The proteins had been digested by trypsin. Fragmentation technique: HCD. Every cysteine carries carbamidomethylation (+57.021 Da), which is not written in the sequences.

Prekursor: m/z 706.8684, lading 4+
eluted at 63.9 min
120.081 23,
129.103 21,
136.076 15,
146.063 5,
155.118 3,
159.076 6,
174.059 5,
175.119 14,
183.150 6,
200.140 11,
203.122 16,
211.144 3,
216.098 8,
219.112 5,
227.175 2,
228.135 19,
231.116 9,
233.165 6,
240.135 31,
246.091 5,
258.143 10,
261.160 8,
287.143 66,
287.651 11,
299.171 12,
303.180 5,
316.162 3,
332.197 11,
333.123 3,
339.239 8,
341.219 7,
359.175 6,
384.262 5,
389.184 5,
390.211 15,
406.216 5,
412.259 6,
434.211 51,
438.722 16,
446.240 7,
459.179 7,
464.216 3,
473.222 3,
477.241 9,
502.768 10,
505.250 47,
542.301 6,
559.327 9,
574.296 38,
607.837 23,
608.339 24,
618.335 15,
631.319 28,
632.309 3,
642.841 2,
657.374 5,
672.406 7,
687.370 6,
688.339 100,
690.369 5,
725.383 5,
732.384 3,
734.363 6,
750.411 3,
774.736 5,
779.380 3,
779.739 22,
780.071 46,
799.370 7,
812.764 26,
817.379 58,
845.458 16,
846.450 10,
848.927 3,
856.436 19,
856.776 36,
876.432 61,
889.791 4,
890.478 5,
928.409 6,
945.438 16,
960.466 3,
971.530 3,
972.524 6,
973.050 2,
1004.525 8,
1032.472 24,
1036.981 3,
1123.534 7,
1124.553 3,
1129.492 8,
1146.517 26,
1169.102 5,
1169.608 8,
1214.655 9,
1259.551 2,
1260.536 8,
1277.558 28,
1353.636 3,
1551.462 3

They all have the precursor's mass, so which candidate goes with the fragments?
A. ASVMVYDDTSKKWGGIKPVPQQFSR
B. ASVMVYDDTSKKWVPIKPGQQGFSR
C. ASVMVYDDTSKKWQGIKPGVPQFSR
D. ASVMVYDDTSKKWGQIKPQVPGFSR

B
The number of matched b and y ions is 11 for A, 18 for B, 11 for C and 11 for D.

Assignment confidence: 99%
Ions assigned: 175.119: y(1), 779.380: y(7), 876.432: y(8), 438.722: y(8)^2, 1004.525: y(9), 502.768: y(9)^2, 1214.655: y(11), 607.837: y(11)^2, 657.374: y(12)^2, 750.411: y(13)^2, 725.383: y(19)^3, 1169.102: y(20)^2, 779.739: y(20)^3, 812.764: y(21)^3, 856.436: y(22)^3, 159.076: b(2), 258.143: b(3), 389.184: b(4), 240.135: b(3)-H2O, 339.239: internal-PIK, 120.081: imm. F, 136.076: imm. Y, 608.339: y(11)^2 iso1, 780.071: y(20)^3 iso1, 856.776: y(22)^3 iso1, 1169.608: y(20)^2 iso1